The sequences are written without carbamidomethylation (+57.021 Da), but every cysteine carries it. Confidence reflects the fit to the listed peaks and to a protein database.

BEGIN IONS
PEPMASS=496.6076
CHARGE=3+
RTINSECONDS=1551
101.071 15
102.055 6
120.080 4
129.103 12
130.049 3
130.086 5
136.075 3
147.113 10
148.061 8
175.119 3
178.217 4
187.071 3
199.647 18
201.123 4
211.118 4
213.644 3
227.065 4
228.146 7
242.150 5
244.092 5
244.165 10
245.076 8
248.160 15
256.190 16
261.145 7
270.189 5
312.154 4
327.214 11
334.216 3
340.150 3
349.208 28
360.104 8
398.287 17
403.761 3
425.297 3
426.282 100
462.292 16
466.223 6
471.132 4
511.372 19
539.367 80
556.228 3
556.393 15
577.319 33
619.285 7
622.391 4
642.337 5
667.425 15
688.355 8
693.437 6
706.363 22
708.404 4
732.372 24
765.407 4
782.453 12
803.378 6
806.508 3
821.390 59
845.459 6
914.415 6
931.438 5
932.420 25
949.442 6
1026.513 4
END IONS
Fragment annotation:
m/z 147.113: y1
m/z 248.160: y2
m/z 349.208: y3
m/z 462.292: y4
m/z 577.319: y5
m/z 706.363: y6
m/z 821.390: y7
m/z 949.442: y8
m/z 228.146: b2
m/z 327.214: b3
m/z 426.282: b4
m/z 213.644: b4^2
m/z 539.367: b5
m/z 270.189: b5^2
m/z 667.425: b6
m/z 334.216: b6^2
m/z 782.453: b7
m/z 1026.513: b9
m/z 129.103: y1-H2O
m/z 130.086: y1-NH3
m/z 688.355: y6-H2O
m/z 803.378: y7-H2O
m/z 931.438: y8-H2O
m/z 932.420: y8-NH3
m/z 466.223: y8-H2O^2
m/z 211.118: b2-NH3
m/z 398.287: a4
m/z 511.372: a5
m/z 227.065: int(DE-H2O)
m/z 242.150: int(LQ)
m/z 244.092: int(QD)
m/z 245.076: int(DE)
m/z 360.104: int(DED)
m/z 101.071: Imm-Q
m/z 102.055: Imm-E
Sequence: ARVVLQDEDITTK
Conf.: almost certain
Elemental formula: C63H110N18O23 | Monoisotopic mass: 1486.7991 Da | Bonds covered: 11 of 12 | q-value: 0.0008 | Residues whose order the peaks leave open: A1-R2

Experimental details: Run on Orbitrap Fusion ETD, fragmented with HCD. The peptides are synthetic standards.